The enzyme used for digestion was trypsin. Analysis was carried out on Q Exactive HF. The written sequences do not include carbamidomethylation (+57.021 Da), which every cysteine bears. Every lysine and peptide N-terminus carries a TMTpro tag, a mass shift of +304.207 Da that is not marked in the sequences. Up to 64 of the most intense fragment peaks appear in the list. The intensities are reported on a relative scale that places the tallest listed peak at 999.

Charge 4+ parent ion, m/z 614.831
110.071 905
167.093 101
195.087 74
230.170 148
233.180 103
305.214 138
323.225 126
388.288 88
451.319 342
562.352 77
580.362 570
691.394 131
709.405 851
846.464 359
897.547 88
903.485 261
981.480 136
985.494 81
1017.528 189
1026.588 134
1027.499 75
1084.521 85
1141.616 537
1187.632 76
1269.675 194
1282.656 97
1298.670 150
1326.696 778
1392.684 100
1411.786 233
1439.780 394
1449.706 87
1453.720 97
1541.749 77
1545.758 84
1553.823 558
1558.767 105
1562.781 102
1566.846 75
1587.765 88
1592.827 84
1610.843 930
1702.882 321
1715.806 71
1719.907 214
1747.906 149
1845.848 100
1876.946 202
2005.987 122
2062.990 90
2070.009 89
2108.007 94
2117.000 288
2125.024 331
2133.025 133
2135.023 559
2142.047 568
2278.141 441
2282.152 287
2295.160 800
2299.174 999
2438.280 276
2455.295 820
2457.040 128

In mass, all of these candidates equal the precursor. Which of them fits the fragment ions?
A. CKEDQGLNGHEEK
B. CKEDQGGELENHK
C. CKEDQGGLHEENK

A

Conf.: confident, 99%
Fragment matches: 451.319 is y1, 580.362 is y2, 709.405 is y3, 846.464 is y4, 903.485 is y5, 1017.528 is y6, 1187.632 is y8, 897.547 is b2, 1026.588 is b3, 1141.616 is b4, 1269.675 is b5, 1326.696 is b6, 1439.780 is b7, 1553.823 is b8, 1610.843 is b9, 1747.906 is b10, 1876.946 is b11, 2005.987 is b12, 562.352 is y2-H2O, 691.394 is y3-H2O, 1298.670 is y9-NH3, 1541.749 is y11-H2O, 1592.827 is b9-H2O, 1411.786 is a7, 1719.907 is a10, 167.093 is internal-GH-CO, 195.087 is internal-GH, 110.071 is imm H, 305.214 is tag ion